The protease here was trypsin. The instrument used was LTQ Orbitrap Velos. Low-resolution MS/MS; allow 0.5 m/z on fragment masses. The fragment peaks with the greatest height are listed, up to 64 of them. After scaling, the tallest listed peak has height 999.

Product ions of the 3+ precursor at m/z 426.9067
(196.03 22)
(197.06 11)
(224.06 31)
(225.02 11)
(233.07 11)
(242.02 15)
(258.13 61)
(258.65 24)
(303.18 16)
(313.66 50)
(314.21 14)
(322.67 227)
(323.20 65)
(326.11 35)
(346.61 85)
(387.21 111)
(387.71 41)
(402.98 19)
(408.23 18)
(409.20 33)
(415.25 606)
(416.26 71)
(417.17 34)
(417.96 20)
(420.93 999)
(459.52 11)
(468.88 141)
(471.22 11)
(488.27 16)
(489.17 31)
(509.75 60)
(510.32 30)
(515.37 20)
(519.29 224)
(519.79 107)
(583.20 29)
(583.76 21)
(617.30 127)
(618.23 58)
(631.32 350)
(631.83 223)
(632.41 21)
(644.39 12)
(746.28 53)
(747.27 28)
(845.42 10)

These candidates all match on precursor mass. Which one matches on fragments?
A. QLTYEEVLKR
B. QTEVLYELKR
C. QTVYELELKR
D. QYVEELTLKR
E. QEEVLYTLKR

It is A, QLTYEEVLKR.

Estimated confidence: 0.99
Interpreted peaks:
644.39: y5
322.67: y5²⁺
387.21: y6²⁺
468.88: y7²⁺
519.29: y8²⁺
346.61: y8³⁺
510.32: y8-H2O²⁺
224.06: b2-H2O
326.11: b3-NH3
617.30: b5-H2O
746.28: b6-H2O
420.93: prec-H2O³⁺
618.23: b5-H2O isotope
747.27: b6-H2O isotope